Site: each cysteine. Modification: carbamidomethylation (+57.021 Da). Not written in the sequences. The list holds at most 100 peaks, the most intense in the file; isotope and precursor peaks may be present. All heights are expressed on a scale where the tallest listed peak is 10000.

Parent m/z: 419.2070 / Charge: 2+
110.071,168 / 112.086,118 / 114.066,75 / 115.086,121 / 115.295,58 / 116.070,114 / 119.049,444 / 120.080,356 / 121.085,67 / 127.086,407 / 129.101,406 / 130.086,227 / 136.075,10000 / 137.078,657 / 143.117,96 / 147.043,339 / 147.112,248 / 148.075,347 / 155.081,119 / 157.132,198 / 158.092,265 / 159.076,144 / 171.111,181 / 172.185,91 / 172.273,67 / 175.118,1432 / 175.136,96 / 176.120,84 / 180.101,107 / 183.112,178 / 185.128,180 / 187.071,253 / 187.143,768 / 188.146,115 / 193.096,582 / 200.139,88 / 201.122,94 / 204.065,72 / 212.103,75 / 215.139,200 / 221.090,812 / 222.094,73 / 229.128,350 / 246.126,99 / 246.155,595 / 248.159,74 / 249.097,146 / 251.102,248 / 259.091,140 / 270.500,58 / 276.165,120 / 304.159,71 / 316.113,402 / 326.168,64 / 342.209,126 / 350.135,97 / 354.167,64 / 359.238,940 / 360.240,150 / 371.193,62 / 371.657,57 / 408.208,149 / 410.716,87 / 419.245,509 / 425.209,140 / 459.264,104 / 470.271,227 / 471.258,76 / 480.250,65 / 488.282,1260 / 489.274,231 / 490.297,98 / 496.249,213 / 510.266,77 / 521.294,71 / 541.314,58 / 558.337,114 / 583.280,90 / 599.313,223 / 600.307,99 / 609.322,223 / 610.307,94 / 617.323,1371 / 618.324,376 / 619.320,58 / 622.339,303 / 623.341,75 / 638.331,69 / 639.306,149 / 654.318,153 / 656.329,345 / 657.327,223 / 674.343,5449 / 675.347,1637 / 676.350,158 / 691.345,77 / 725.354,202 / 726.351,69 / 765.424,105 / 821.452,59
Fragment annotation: 112.086 = R-NH3 immonium, 136.075 = Y immonium, 137.078 = Y immonium+i, 157.132 = LA-CO internal, 158.092 = y1-NH3, 159.076 = GE-CO internal, 175.118 = y1, 176.120 = y1+i, 185.128 = LA internal, 187.071 = GE internal, 193.096 = a2, 221.090 = b2, 222.094 = b2+i, 229.128 = y2-NH3, 246.155 = y2, 259.091 = EE internal, 316.113 = GEE internal, 342.209 = y3-NH3, 350.135 = b3, 359.238 = y3, 360.240 = y3+i, 470.271 = y4-H2O, 471.258 = y4-NH3, 488.282 = y4, 599.313 = y5-H2O, 617.323 = y5, 618.324 = y5+i, 656.329 = y6-H2O, 674.343 = y6, 675.347 = y6+i, 676.350 = y6+2i
ID: YGEELAR - 0.99
Precursor mass error: -4.0 ppm
Explained intensity: 73%
Precursor neutral mass: 836.399 Da
Residues the ladder does not order: none

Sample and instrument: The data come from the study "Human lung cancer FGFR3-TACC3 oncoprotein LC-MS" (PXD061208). The sample comes from Homo sapiens. Sample details: strain: A549; material: cell lysate immunoprecipitate; genotype: FGFR3 overexpression; extract: anti-FLAG immunoprecipitation. Proteolysis: trypsin. Precursors were fragmented using HCD; instrument: Orbitrap Exploris 480.